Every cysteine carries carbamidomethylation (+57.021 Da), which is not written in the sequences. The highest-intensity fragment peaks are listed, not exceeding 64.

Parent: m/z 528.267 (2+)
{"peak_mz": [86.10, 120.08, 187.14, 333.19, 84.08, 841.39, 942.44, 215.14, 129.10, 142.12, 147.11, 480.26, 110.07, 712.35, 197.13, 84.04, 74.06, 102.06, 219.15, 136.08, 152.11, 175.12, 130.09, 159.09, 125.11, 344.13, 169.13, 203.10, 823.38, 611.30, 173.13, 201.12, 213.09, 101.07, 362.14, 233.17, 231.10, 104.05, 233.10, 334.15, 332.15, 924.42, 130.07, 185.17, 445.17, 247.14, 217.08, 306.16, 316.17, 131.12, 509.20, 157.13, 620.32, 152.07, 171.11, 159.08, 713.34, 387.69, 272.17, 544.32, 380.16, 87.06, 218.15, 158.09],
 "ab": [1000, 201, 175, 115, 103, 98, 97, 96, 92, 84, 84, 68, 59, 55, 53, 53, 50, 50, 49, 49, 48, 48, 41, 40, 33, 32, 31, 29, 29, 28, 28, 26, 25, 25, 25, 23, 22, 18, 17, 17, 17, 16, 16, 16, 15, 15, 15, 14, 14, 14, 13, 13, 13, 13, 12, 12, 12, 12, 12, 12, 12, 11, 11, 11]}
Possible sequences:
1. LTETMFWK, confident
Formula: C50H74N10O13S
Explained intensity: 78%
Source protein: PHP domain protein (ANACAC_02841, B0MH79)
Organism: Anaerostipes caccae
What each peak is: T immonium = 74.06, E-H2O immonium = 84.04, K-NH3 immonium = 84.08, L/I immonium = 86.10, E immonium = 102.06, M immonium = 104.05, F immonium = 120.08, y1-H2O+ = 129.10, y1-NH3+ = 130.09, y1+ = 147.11, W immonium = 159.09, a2+ = 187.14, b2-H2O+ = 197.13, internal-TE-CO = 203.10, internal-TE-H2O = 213.09, b2+ = 215.14, internal-TE = 231.10, internal-TM = 233.10, y2-NH3+ = 316.17, internal-TET = 332.15, y2+ = 333.19, internal-ETM-H2O = 344.13, internal-ETM = 362.14, internal-TMF = 380.16, y3+ = 480.26, internal-ETMF = 509.20, y4+ = 611.30, y5+ = 712.35, y6-H2O+ = 823.38, y6+ = 841.39, y7-H2O+ = 924.42, y7+ = 942.44

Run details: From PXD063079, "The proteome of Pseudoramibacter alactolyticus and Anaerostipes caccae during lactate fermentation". The study's record names Anaerostipes caccae and Pseudoramibacter alactolyticus. Recorded for this sample: material: cells; time: mid-exponential phase. Proteins were proteolysed with trypsin. The spectra come from Q Exactive, and fragmentation was by HCD.